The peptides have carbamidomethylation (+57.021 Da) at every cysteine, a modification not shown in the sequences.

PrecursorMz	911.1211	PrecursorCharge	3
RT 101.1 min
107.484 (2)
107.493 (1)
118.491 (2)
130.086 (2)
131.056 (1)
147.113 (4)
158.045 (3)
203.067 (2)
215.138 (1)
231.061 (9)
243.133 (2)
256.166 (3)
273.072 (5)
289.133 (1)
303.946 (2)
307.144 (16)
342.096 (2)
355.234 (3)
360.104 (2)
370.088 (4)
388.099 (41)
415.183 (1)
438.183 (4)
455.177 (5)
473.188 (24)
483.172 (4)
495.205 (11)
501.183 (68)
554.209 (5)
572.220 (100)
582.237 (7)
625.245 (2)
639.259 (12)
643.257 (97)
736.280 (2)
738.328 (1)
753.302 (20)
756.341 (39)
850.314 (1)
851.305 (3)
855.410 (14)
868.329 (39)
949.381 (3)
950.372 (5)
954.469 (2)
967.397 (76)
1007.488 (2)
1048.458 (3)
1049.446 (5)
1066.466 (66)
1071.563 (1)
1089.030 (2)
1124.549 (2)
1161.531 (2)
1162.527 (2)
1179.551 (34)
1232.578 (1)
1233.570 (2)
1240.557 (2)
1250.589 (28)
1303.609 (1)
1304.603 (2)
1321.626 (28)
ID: ELLQAYGEDYIEHVHGQFLNSLR
Assignment confidence: 60%
Lower-ranked matches: n/a
Measured neutral mass: 2730.341 Da
Annotation:
107.484 (2) (none)
107.493 (1) (none)
118.491 (2) (none)
130.086 (2) (none)
131.056 (1) (none)
147.113 (4) (none)
158.045 (3) (none)
203.067 (2) (none)
215.138 (1) (a2)
231.061 (9) (none)
243.133 (2) (b2)
256.166 (3) (none)
273.072 (5) (none)
289.133 (1) (none)
303.946 (2) (none)
307.144 (16) (none)
342.096 (2) (none)
355.234 (3) (none)
360.104 (2) (none)
370.088 (4) (none)
388.099 (41) (none)
415.183 (1) (none)
438.183 (4) (none)
455.177 (5) (none)
473.188 (24) (none)
483.172 (4) (none)
495.205 (11) (none)
501.183 (68) (none)
554.209 (5) (none)
572.220 (100) (none)
582.237 (7) (none)
625.245 (2) (none)
639.259 (12) (none)
643.257 (97) (none)
736.280 (2) (none)
738.328 (1) (none)
753.302 (20) (none)
756.341 (39) (none)
850.314 (1) (none)
851.305 (3) (none)
855.410 (14) (none)
868.329 (39) (none)
949.381 (3) (none)
950.372 (5) (none)
954.469 (2) (none)
967.397 (76) (none)
1007.488 (2) (y17++)
1048.458 (3) (none)
1049.446 (5) (none)
1066.466 (66) (none)
1071.563 (1) (y9)
1089.030 (2) (y18++)
1124.549 (2) (y19++)
1161.531 (2) (none)
1162.527 (2) (none)
1179.551 (34) (y20-H2O++)
1232.578 (1) (none)
1233.570 (2) (none)
1240.557 (2) (none)
1250.589 (28) (none)
1303.609 (1) (none)
1304.603 (2) (none)
1321.626 (28) (none)

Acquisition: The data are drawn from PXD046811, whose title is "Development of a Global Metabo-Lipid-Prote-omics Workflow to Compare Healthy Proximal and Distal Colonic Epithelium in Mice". The analysed material came from Mus musculus. MTBE/MeOH/NH4Cl extraction; protein pellet lysed in urea, reduced, alkylated, trypsin digested, C18 desalted; nanoLC Q Exactive HF-X, DDA, positive mode. Digestion of the proteins employed trypsin. MS/MS on Q Exactive HF-X, fragmentation by HCD.